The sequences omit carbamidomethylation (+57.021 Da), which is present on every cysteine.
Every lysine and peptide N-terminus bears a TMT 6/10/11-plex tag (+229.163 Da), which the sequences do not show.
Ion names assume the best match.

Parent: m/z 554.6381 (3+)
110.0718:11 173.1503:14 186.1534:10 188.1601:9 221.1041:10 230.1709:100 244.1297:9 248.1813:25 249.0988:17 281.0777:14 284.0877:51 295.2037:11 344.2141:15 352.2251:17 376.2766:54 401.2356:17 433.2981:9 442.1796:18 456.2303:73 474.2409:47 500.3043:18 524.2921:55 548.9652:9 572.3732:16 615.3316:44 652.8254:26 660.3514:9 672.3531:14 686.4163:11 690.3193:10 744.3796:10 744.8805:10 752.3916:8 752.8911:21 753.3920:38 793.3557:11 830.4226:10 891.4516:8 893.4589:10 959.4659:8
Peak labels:
230.1709: cleaved tag
295.2037: y3^2
344.2141: b1
352.2251: y4^2
376.2766: y1
401.2356: b2
500.3043: b3
524.2921: y8^2
548.9652: precursor-NH3^3
572.3732: y3-NH3
615.3316: b4
672.3531: b5
686.4163: y4-NH3
830.4226: b7
959.4659: b8
Proposed peptide: NGVN[+0.9840]GTGENGRK (prob. 99%)
Mods: deamidation on N4 | Elemental formula: C62[13C]8H118N20[15N]2O24 | Calculated mass: 1660.8898 Da | Error: +1.6 ppm | Explained intensity: 46% | Source protein: Integrin beta-1 (Itgb1, P09055) | Location: 403-414

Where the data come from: The sample was taken from Mus musculus. Sample conditions: strain: C57BL/6J; material: pancreatic islets.